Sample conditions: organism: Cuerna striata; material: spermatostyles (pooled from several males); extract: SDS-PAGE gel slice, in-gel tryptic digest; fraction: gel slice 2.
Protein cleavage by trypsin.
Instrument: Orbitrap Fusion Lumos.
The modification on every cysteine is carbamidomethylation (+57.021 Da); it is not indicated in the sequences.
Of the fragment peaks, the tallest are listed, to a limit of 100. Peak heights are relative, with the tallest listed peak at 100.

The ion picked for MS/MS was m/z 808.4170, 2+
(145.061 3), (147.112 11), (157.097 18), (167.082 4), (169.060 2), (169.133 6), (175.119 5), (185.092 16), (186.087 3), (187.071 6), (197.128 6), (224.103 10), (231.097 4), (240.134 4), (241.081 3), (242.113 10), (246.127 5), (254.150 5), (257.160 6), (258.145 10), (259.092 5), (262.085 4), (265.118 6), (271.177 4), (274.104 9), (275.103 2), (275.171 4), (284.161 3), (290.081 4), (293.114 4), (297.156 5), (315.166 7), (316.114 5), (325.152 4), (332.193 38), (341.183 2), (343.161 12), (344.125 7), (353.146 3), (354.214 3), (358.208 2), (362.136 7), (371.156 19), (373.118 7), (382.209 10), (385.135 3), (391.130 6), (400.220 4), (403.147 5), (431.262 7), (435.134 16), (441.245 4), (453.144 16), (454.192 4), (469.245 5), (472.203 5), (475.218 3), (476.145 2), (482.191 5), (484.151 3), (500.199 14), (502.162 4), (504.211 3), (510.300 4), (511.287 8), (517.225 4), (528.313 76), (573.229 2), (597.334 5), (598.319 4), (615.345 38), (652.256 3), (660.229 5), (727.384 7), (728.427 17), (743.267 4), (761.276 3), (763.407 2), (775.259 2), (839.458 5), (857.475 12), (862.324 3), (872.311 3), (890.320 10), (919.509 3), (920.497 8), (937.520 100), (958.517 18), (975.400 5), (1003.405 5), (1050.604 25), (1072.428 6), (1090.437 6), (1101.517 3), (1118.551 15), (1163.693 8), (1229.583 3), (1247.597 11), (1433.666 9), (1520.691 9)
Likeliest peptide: EYCILPLGSATVHR (90%)
Modified residues: only the fixed ones; Formula: C71H114N20O21S; Monoisotopic mass: 1614.8188 Da; Precursor error: +0.4 ppm; Matched intensity: 25%; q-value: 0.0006; Observed mass: 1614.819 Da
Peaks accounted for:
175.12	y1
240.13	internal-LGS-H2O
258.15	internal-LGS
265.12	a2
275.10	b2-H2O
293.11	b2
435.13	b3-H2O
453.14	b3
727.38	y7
919.51	y9-H2O
920.50	y9-NH3
937.52	y9
1050.60	y10
1163.69	y11